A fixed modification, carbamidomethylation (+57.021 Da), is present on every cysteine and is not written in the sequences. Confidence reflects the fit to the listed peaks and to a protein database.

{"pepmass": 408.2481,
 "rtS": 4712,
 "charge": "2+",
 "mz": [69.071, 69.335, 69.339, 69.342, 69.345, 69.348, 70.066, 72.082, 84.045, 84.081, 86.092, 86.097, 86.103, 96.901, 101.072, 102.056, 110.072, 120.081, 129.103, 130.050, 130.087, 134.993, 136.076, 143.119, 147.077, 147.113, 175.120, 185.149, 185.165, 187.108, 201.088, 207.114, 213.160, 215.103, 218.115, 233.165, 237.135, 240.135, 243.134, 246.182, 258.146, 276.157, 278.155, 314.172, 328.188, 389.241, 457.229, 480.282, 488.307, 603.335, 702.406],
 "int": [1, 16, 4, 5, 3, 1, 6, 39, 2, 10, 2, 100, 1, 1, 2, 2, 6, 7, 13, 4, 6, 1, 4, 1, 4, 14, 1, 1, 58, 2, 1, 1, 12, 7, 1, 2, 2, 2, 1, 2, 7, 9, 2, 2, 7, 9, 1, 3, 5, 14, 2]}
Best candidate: LVDVLEK 0.95
Chemical formula: C37H66N8O12
Monoisotopic mass: 814.4800 Da
Precursor error: +2.0 ppm
Intensity explained: 78%
Bond coverage: 6 of 6
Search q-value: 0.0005
Assignments: immonium V (72.082), immonium E-H2O (84.045), immonium K-NH3 (84.081), immonium L/I (86.097), immonium E (102.056), y1-H2O (129.103), y1-NH3 (130.087), y1 (147.113), a2 (185.165), int(VD-CO) (187.108), b2 (213.160), int(VD) (215.103), int(LE) (243.134), y2-H2O (258.146), y2 (276.157), int(VDV) (314.172), b3 (328.188), y3 (389.241), int(DVLE) (457.229), y4 (488.307), y5 (603.335), y6 (702.406)

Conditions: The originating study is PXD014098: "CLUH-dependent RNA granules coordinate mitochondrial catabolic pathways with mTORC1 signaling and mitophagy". Organism of origin: Mus musculus. Conditions of this sample: material: primary hepatocytes; genotype: liver-specific Cluh knockout. The proteins had been digested by trypsin. Data were collected with HCD fragmentation on Q Exactive.